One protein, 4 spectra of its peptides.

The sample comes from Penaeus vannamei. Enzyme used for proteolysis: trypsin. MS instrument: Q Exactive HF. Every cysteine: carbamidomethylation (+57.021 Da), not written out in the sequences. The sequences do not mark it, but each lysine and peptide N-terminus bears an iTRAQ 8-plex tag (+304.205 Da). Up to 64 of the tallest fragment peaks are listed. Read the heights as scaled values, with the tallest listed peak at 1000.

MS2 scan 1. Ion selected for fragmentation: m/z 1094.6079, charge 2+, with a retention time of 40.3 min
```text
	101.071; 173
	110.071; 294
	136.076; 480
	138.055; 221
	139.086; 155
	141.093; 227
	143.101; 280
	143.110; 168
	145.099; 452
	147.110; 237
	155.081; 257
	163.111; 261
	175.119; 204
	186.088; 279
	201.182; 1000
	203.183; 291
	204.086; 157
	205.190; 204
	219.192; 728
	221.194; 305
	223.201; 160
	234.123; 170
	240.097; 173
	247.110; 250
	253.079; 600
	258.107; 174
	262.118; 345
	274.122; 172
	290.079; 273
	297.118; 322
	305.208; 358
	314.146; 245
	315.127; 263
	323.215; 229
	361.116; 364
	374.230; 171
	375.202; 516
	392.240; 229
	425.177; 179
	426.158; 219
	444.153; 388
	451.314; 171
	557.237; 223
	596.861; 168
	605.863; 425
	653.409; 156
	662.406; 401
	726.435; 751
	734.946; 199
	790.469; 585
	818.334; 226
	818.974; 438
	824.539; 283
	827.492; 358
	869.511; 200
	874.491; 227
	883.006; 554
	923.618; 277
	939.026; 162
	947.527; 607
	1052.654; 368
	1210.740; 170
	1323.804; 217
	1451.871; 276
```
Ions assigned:
726.435,b8 2+
947.527,b12 2+
790.469,b9 2+
883.006,b11 2+
136.076,imm. Y
818.974,b10 2+
662.406,b7 2+
1052.654,b4
297.118,int GQE-H2O
824.539,b2
923.618,b3
1451.871,b8
315.127,int GQE
314.146,int QQG
392.240,b1
874.491,b11-NH3 2+
1323.804,b7
101.071,imm. Q
1210.740,b6
939.026,b12-NH3 2+
653.409,b7-H2O 2+
Possible sequences:
1. SKVEGTLQQGQEYL - very strong

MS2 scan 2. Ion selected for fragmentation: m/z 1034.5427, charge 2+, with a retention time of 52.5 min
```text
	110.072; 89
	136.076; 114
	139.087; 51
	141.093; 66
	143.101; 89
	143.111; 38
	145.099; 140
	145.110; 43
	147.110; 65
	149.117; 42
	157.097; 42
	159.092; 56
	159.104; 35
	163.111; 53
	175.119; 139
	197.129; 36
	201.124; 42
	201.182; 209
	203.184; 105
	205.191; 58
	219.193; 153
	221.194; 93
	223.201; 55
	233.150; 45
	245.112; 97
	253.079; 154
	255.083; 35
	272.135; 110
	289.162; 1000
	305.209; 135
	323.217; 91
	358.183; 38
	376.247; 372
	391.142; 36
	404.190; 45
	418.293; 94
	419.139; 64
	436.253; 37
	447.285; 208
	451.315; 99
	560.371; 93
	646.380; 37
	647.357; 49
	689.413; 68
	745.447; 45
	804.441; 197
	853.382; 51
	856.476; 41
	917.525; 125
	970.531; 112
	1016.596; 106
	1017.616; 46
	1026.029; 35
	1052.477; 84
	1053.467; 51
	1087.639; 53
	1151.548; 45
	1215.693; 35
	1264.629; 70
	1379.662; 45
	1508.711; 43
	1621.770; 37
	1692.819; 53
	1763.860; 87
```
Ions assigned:
289.162,y2
376.247,b1
447.285,b2
804.441,b5
175.119,y1
917.525,b6
272.135,y2-NH3
1016.596,b7
560.371,b3
1052.477,y10
1264.629,y12
689.413,b4
1692.819,y16
1087.639,b8
853.382,y8
1379.662,y13
1151.548,y11
404.190,y3
1508.711,y14
1621.770,y15
1026.029,precursor-NH3 2+
1215.693,b9
Possible sequences:
1. AALEDLVAQGFTGSN(+0.98)NR - strong

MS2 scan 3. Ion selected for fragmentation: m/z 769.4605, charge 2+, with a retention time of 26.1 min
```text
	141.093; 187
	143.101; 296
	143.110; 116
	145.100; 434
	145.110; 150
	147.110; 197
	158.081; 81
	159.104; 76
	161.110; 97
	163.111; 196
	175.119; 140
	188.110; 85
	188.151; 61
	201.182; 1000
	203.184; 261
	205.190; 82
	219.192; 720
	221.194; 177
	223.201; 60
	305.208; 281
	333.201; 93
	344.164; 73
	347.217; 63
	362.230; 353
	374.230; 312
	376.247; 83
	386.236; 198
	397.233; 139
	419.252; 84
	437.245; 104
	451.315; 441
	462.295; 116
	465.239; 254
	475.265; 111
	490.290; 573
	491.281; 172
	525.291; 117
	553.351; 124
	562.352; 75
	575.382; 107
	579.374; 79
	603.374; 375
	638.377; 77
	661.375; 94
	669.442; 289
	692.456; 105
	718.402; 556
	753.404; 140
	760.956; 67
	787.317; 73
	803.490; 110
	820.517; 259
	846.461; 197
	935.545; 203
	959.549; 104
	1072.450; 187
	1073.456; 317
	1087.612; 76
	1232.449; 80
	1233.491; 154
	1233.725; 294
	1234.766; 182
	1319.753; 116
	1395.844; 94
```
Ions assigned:
490.290,b2
718.402,b4
451.315,y1
603.374,b3
362.230,b1
820.517,y4
935.545,y5
846.461,b5
462.295,a2
803.490,y4-NH3
575.382,a3
692.456,y3
959.549,b6
579.374,y2
1087.612,b7
562.352,y2-NH3
Possible sequences:
1. GQIN(+0.98)QLQK - very strong

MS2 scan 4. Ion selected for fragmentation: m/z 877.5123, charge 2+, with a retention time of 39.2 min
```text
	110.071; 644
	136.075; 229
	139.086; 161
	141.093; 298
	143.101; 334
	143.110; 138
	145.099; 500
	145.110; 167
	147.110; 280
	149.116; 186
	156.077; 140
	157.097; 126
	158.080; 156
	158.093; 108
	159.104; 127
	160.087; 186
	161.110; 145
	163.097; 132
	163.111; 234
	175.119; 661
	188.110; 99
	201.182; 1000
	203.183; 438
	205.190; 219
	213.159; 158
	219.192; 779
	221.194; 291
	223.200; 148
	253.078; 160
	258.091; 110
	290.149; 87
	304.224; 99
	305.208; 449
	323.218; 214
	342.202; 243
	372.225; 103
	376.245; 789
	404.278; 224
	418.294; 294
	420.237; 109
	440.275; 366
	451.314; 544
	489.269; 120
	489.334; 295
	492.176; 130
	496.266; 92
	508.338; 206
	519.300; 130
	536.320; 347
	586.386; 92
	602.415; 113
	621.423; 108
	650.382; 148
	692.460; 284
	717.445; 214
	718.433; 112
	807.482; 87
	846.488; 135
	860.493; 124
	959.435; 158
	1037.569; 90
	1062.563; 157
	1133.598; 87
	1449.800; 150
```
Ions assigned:
376.245,b1
451.314,y1
489.334,b2
692.460,y4
342.202,int LLD
717.445,b4
508.338,y2
1062.563,b7
846.488,b5
519.300,y7 2+
602.415,b3
621.423,y3
1037.569,y7
807.482,y5
1133.598,b8
Possible sequences:
1. ALLDETN(+0.98)ALGK - very strong

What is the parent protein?
Dystonin (C7M84_001424, A0A423TTR8).